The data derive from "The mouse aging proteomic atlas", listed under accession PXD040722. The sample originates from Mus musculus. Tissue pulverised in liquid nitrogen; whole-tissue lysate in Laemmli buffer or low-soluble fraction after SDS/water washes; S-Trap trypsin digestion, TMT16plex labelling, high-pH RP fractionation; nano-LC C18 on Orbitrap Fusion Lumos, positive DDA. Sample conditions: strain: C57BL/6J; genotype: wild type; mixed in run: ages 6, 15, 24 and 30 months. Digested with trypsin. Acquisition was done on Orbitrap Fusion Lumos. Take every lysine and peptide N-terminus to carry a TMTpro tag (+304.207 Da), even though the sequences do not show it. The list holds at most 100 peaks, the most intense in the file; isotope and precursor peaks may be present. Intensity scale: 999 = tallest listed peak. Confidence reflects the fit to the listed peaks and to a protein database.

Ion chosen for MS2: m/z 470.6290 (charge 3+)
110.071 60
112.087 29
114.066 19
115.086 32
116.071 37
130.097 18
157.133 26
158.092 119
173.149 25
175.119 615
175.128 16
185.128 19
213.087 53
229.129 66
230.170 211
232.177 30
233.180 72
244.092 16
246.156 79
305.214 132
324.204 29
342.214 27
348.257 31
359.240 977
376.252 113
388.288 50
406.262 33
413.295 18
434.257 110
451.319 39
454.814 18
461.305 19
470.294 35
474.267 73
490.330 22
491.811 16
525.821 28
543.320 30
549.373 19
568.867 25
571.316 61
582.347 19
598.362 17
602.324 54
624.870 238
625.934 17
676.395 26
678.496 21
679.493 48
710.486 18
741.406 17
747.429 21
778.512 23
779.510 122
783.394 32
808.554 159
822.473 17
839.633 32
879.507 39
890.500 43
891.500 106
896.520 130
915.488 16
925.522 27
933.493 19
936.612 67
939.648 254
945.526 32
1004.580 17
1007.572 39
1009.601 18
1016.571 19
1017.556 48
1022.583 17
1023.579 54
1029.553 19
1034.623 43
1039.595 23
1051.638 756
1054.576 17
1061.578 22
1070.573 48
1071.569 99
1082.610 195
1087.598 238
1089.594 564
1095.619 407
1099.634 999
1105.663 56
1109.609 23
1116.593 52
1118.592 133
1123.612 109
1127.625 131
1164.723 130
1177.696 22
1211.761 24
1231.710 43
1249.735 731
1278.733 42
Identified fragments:
ion	m/z
y1	175.119
y2	246.156
y3	359.240
y4	474.267
y5	602.324
y6	1034.623
b1	376.252
b2	808.554
b3	936.612
b4	1051.638
b5	1164.723
y1-NH3	158.092
y2-NH3	229.129
y3-NH3	342.214
a1	348.257
KQD internal	676.395
imm(R-NH3)	112.087
whole tag	305.214
Proposed sequence: AKQDLAR (99%)
Mods: only the fixed ones | Molecular formula: C49[13C]14H110N14[15N]4O17 | Precursor mass error: +0.3 ppm | Bond coverage: 6 of 6 | Precursor neutral mass: 1408.865 Da | Order not fixed by the main ion series: none